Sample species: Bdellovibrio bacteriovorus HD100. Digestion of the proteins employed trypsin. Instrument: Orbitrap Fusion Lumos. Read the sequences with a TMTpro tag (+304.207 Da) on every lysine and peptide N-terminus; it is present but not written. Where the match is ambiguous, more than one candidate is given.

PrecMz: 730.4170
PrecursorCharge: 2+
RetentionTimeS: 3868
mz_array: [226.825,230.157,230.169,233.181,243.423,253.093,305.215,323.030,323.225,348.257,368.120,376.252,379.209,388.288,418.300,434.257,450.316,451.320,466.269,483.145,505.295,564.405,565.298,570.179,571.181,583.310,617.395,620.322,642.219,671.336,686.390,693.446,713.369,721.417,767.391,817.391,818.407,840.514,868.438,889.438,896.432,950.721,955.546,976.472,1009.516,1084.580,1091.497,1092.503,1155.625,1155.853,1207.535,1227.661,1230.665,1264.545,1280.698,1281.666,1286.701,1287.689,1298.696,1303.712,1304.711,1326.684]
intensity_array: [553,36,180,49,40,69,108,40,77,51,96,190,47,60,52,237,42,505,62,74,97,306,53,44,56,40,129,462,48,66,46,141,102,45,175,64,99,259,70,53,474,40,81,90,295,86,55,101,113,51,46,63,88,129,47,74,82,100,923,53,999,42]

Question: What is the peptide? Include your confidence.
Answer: AEDFELK
Certainty: 99%

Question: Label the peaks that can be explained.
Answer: 451.320 = y1, 896.432 = b5, 620.322 = b3, 564.405 = y2, 1009.516 = b6, 840.514 = y4, 376.252 = b1, 767.391 = b4, 693.446 = y3, 305.215 = intact tag, 505.295 = b2, 1084.580 = y6, 955.546 = y5, 868.438 = a5, 348.257 = a1, 721.417 = precursor-H2O 2+

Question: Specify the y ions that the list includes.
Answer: y1, y2, y3, y4, y5 and y6.